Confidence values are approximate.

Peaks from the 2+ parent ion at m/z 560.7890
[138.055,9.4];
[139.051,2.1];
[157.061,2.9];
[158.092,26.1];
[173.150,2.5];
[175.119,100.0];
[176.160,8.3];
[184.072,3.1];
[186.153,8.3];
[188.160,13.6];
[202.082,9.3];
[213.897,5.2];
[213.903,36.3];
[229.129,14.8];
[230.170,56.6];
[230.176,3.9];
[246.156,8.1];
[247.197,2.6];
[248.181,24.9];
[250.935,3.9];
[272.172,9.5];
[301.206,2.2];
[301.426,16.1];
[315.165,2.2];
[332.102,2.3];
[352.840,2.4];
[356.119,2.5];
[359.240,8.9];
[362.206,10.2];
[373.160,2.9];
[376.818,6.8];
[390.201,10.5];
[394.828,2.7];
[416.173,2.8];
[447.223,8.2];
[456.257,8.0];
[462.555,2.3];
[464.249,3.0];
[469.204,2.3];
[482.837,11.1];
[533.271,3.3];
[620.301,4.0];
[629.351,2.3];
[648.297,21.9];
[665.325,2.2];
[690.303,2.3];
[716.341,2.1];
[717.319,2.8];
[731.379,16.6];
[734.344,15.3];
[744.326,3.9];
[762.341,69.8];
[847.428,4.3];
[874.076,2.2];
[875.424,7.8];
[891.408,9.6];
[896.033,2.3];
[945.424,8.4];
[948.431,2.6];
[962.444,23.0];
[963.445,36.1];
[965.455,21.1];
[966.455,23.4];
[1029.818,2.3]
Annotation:
ion	m/z
y1	175.119
b5	762.341
whole tag	230.170
y1-NH3	158.092
b4	648.297
y7	731.379
a5	734.344
y2-NH3	229.129
b1	390.201
a1	362.206
internal NS	202.082
y3	359.240
b2	447.223
y2	246.156
y4-NH3	456.257
b6	875.424
a6	847.428
a4	620.301
b5-H2O	744.326
a3	533.271
internal NS-H2O	184.072
internal SNL	315.165
Candidates, best first:
* [TMT6plex]-C[Carbamidomethyl]GNSNLAR [0.99]
Modified residues: a TMT 6/10/11-plex tag on the N-terminus and carbamidomethylation on C1
Elemental formula: C41[13C]4H78N15[15N]O15S
Monoisotopic mass: 1119.5658 Da
Precursor error: -2.1 ppm
Explained intensity: 55%
Cleavages seen: 6 of 7
Precursor neutral mass: 1119.563 Da
Order taken from the database: N3-S4

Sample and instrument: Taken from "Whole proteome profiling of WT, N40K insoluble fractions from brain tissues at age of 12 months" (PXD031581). Sample from Mus musculus. Sample conditions: run type: fraction series; material: hippocampus; time: 12 months of age; extract: RIPA-insoluble fraction (8 M urea, 2% SDS); tmt mix: wild type and N40K transgenic; fraction: 28. Digestion: trypsin. Instrument used: Q Exactive HF. Fragmentation used: HCD.